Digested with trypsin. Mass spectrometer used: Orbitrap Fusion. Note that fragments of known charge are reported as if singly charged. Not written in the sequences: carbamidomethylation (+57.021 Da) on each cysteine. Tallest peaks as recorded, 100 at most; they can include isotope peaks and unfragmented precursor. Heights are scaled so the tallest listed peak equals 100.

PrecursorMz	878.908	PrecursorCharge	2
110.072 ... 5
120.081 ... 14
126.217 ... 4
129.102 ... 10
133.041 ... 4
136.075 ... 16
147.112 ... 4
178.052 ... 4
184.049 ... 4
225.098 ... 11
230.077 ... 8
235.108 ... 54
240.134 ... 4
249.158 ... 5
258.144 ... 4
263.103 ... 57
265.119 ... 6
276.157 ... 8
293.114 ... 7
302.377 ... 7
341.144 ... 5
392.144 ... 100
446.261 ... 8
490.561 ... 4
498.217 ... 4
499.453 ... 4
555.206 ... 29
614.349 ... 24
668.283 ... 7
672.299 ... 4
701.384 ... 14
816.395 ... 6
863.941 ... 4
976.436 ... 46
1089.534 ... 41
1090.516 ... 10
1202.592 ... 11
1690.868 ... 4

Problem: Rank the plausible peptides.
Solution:
#1 DFEYIICDSPAGIEK	secure

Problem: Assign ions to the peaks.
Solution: Imm-F = 120.08 | y1-H2O = 129.10 | Imm-C(cam) = 133.04 | Imm-Y = 136.08 | y1 = 147.11 | a2 = 235.11 | y2-H2O = 258.14 | b2 = 263.10 | int(EY-CO) = 265.12 | y2 = 276.16 | int(EY) = 293.11 | b3 = 392.14 | y4 = 446.26 | b4 = 555.21 | y6 = 614.35 | b5 = 668.28 | y7 = 701.38 | y8 = 816.40 | y9 = 976.44 | y10 = 1089.53 | y11 = 1202.59